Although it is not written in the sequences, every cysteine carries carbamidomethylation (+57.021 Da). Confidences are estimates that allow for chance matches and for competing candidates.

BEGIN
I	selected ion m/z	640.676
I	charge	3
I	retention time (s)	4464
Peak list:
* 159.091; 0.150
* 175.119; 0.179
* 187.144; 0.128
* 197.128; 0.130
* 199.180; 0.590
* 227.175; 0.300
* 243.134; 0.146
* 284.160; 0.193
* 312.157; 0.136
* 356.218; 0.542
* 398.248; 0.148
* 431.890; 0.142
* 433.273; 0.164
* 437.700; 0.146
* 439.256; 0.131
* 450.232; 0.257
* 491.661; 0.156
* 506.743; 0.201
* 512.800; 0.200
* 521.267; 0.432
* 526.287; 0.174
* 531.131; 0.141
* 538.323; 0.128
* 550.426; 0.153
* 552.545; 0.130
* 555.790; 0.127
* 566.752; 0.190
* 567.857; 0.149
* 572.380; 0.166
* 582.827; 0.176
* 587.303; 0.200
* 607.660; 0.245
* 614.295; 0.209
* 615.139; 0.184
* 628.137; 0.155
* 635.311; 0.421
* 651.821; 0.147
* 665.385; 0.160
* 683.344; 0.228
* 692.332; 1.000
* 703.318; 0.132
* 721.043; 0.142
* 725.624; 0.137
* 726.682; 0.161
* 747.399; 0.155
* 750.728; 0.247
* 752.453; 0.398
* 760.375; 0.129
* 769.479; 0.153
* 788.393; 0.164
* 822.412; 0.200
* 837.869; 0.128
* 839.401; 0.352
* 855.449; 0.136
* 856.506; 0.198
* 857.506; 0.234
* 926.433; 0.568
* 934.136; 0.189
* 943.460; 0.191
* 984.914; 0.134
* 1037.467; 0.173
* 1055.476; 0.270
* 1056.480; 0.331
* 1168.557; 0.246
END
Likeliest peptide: ILEISPVLESFGNASTSR
Certainty: 0.99
PTMs: none | Chemical formula: C84H138N22O29 | Theoretical neutral mass: 1919.0000 Da | Explained intensity: 49% | Bond coverage: 11 of 17 | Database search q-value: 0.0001 | Protein match: Myosin G (TGME49_314780, A0A125YV37) | Residues: 244-261 | Precursor neutral mass: 1919.006 Da
Annotated peaks: {"y1": 175.119, "int PV": 197.128, "a2": 199.180, "b2": 227.175, "int LE": 243.134, "int SPV": 284.160, "b3": 356.218, "int PVLE": 439.256, "y4": 450.232, "y5": 521.267, "int PVLES": 526.287, "b5-H2O": 538.323, "y6": 635.311, "y7": 692.332, "b7": 752.453, "y8": 839.401, "y9": 926.433, "y10-H2O": 1037.467, "y10": 1055.476, "y10 iso1": 1056.480, "y11": 1168.557}

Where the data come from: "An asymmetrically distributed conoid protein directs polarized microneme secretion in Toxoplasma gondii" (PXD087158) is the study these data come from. Origin (species): Toxoplasma gondii ME49. Recorded for this sample: extract: streptavidin enrichment of biotinylated proteins, in-gel tryptic digest. Peptides were produced with trypsin as the protease.